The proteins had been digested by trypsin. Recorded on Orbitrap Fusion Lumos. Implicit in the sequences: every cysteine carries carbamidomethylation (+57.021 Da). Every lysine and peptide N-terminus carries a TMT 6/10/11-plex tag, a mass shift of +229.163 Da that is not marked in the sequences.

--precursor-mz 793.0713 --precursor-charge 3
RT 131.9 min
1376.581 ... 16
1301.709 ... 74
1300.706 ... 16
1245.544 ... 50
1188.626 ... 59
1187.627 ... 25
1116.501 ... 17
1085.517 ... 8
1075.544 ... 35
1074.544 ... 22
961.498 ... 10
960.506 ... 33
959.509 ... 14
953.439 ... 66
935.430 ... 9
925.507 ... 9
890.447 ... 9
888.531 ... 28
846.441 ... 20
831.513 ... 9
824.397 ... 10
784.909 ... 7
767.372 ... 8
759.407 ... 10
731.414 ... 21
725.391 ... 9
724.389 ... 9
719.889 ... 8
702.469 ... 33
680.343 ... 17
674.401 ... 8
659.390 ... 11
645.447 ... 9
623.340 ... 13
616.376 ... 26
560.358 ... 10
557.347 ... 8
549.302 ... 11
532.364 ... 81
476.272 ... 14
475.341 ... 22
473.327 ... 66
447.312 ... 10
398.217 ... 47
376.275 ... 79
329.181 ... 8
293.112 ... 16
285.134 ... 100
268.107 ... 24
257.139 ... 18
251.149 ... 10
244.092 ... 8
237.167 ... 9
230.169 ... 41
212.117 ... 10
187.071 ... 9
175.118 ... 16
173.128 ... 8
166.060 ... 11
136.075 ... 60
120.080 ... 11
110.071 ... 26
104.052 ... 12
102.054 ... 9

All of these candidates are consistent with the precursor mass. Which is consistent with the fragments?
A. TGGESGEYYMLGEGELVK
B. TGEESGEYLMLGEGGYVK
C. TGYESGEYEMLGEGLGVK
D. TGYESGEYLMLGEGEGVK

Chosen: C (TGYESGEYEMLGEGLGVK). Totals of matched b and y ions: 2 for A, 2 for B, 14 for C and 8 for D.

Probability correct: 99%
Explained peaks: E immonium (102.054), M immonium (104.052), Y immonium (136.075), intact tag (230.169), GEG internal (244.092), y1 (376.275), y2 (475.341), y3 (532.364), y4 (645.447), b4 (680.343), y5 (702.469), b5 (767.372), b6 (824.397), y6 (831.513), y7 (888.531), b7-H2O (935.430), b7 (953.439), b8 (1116.501), b9 (1245.544), b10 (1376.581)